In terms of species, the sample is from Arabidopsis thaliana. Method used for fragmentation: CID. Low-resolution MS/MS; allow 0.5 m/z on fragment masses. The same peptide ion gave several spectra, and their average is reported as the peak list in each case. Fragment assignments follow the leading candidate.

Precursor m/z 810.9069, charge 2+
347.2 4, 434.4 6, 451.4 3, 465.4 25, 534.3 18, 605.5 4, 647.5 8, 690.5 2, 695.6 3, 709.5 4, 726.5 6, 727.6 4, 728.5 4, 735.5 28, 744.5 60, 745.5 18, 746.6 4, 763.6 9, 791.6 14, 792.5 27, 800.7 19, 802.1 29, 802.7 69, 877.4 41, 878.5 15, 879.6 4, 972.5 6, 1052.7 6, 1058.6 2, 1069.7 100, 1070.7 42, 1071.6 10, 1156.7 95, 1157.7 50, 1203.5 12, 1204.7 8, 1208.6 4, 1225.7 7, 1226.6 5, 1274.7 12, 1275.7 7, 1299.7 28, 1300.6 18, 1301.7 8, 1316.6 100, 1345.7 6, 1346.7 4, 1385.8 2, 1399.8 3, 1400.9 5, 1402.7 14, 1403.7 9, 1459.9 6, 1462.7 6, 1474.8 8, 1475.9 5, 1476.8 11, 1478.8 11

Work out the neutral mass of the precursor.
The expression (m/z − 1.00728) × 2 evaluates to 1619.799 Da.

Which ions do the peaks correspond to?
- y3 +ATR, 347.2
- y7, 647.5
- y8 +P, 744.5
- y10 +NN, 972.5
- y11 +P, 1069.7
- y12 +S, 1156.7
- b1 +(+304.21)-C(+57.02), 465.4
- b4 +SPN, 763.6
- b5 +N, 877.4
- b9, 1203.5
- b10 +A, 1274.7
- b11 +A, 1345.7
- y8-H2O, 726.5
- y11-NH3, 1052.7
- b2-H2O, 534.3
- b7-NH3, 1058.6
- a4, 735.5
- prec-H2O++, 802.1
- y8 isotope, 745.5
- b5 isotope, 878.5
- y11 isotope, 1070.7
- y12 isotope, 1157.7
- b9 isotope, 1204.7
- b10 isotope, 1275.7
- b11 isotope, 1346.7

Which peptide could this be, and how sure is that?
  (+304.21)-C(+57.02)SPNNPTGAAATR | firm, 99%

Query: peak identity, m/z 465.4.
The ion b1 gives the peak at m/z 465.4; it corresponds to the first residue (C), charge 1+.

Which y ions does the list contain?
y3, y7, y8, y10, y11 and y12.